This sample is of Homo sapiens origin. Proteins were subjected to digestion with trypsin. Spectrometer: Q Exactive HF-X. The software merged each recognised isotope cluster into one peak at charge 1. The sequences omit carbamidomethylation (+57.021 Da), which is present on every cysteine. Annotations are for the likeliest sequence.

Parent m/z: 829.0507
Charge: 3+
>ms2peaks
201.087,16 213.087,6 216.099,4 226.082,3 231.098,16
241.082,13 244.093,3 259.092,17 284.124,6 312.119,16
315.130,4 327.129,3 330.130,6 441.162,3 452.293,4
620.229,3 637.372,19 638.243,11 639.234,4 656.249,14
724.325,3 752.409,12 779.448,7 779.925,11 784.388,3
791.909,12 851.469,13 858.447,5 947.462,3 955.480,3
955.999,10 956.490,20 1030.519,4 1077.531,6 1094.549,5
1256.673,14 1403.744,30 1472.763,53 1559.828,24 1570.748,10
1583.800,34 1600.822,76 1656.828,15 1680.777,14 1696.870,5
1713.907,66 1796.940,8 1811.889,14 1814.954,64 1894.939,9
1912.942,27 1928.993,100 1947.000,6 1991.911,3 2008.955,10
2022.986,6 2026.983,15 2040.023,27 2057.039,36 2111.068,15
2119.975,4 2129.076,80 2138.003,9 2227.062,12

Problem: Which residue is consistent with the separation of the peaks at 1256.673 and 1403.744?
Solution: The residue matching the gap of 147.071 is phenylalanine (F), residue mass 147.068.

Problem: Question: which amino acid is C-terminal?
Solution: Arginine (R)

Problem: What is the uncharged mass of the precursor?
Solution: With 1.00728 as the proton mass, (m/z − 1.00728) × 3 = 2484.130 Da.

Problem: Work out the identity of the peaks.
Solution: y(17)-H3PO4 1928.993, y(19)-H3PO4 2129.076, y(14)-H3PO4 1600.822, y(15)-H3PO4 1713.907, y(16)-H3PO4 1814.954, y(13)-H3PO4 1472.763, y(12) 1403.744, y(16) 1912.942, y(6) 637.372, b(2) 259.092, internal-EA 201.087, a(2) 231.098, b(3)-H2O 312.119, y(17) 2026.983, y(11) 1256.673, b(6)-H2O 656.249, y(15) 1811.889, y(14)-H2O 1680.777, b(2)-H2O 241.082, y(8) 851.469, y(19) 2227.062, y(7) 752.409, y(13) 1570.748, y(17)-H2O 2008.955, y(18)-H2O 2138.003, y(16)-H2O 1894.939, y(10)-NH3 1077.531, b(3) 330.130, y(10) 1094.549, y(4) 452.293, internal-NT 216.099, internal-AEN 315.130, b(4)-H2O 441.162, internal-EN 244.093, internal-EN-H2O 226.082

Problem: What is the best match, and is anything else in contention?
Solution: EEAENTLQS(+79.97)FR(+6.02)QDVDNASLAR(+6.02), 0.98